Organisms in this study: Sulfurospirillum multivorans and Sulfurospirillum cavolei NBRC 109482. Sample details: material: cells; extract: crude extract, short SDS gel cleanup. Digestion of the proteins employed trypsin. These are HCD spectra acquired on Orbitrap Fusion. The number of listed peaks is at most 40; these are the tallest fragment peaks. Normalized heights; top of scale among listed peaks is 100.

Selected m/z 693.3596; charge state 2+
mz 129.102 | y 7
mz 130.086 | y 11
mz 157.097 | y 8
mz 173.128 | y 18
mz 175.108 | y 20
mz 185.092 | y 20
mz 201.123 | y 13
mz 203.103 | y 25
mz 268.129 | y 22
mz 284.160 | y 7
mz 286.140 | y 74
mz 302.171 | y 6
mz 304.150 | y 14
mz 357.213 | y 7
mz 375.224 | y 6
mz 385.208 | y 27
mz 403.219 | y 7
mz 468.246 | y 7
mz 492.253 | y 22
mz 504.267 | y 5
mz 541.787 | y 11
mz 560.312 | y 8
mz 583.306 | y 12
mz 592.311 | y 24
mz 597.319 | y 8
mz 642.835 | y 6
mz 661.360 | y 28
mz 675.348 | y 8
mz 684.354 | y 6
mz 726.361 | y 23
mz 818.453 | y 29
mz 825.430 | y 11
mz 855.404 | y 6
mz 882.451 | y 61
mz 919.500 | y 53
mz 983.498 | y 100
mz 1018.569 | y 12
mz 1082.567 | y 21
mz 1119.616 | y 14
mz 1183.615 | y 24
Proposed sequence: TTTVTGVEM[Oxidation]FRK 99%
Modifications: oxidation on M9
Calculated mass: 1384.7021 Da
Precursor mass error: +1.9 ppm
Bond coverage: 8 of 11
Protein match: Elongation factor Tu (tuf, A0AA86DX87)
Position in protein: 258-269
Precursor neutral mass: 1384.705 Da
Order not fixed by the main ion series: M9-K12
Peak annotations:
* 129.102 = y1-H2O+
* 130.086 = y1-NH3+
* 157.097 = internal-GV
* 173.128 = internal-TV-CO
* 175.108 = a2+
* 185.092 = b2-H2O+
* 201.123 = internal-TV
* 203.103 = b2+
* 284.160 = internal-TTV-H2O
* 286.140 = b3-H2O+
* 302.171 = internal-TTV
* 304.150 = b3+
* 357.213 = internal-VTGV
* 375.224 = a4+
* 385.208 = b4-H2O+
* 403.219 = b4+
* 492.253 = y8++
* 504.267 = b5+
* 541.787 = y9++
* 560.312 = y10-CH4SO++
* 583.306 = y10-H2O++
* 592.311 = y10++
* 597.319 = y4+
* 642.835 = y11++
* 661.360 = parent-CH4SO++
* 684.354 = parent-H2O++
* 726.361 = y5+
* 818.453 = y7-CH4SO+
* 825.430 = y6+
* 882.451 = y7+
* 919.500 = y8-CH4SO+
* 983.498 = y8+
* 1018.569 = y9-CH4SO+
* 1082.567 = y9+
* 1119.616 = y10-CH4SO+
* 1183.615 = y10+